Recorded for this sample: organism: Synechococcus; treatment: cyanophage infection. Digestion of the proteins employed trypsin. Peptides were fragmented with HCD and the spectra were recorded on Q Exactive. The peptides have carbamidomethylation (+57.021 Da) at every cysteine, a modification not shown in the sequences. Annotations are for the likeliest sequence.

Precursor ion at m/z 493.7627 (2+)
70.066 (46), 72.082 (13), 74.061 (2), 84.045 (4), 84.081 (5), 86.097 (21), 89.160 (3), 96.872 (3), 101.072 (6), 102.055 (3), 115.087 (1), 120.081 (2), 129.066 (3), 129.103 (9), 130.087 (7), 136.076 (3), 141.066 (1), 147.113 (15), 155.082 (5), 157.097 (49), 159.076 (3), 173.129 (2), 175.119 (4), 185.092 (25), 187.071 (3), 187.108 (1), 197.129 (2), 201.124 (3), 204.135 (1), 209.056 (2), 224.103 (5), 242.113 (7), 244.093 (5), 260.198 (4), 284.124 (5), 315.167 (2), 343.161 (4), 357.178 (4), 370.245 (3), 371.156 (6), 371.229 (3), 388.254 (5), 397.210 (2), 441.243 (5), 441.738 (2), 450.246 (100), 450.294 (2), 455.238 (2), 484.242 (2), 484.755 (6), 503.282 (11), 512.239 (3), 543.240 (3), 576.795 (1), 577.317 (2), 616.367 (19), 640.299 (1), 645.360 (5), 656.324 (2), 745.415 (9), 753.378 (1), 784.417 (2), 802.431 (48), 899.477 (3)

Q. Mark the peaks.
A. 147.113 y1 +K, 260.198 y2 +I, 388.254 y3 +Q, 503.282 y4 +D, 616.367 y5 +L, 745.415 y6 +E, 802.431 y7 +G, 899.477 y8 +P, 450.246 y8^2, 185.092 b2 +SP, 242.113 b3 +G, 371.156 b4 +E, 484.242 b5 +L, 129.103 y1-H2O, 130.087 y1-NH3, 370.245 y3-H2O, 371.229 y3-NH3, 784.417 y7-H2O, 441.243 y8-H2O^2, 224.103 b3-H2O, 157.097 a2, 343.161 a4, 484.755 precursor-H2O^2, 155.082 internal PG, 159.076 internal GE-CO, 187.071 internal GE, 244.093 internal DQ, 284.124 internal PGE, 357.178 internal LDQ, 397.210 internal PGEL, 512.239 internal PGELD, 640.299 internal PGELDQ, 70.066 Imm-P, 84.045 Imm-E-H2O, 84.081 Imm-K-NH3, 86.097 Imm-L/I, 101.072 Imm-Q, 102.055 Imm-E

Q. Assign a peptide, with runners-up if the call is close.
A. SPGELDQIK - very strong, 99%

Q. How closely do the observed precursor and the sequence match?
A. Error +2.9 ppm vs. calculated m/z 493.7613.

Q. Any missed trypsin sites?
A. No missed cleavages.

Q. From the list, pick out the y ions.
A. y1, y2, y3, y4, y5, y6, y7 and y8.

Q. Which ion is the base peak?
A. You are looking at y8^2 at m/z 450.246, which corresponds to the last 8 residues (PGELDQIK), charge 2+.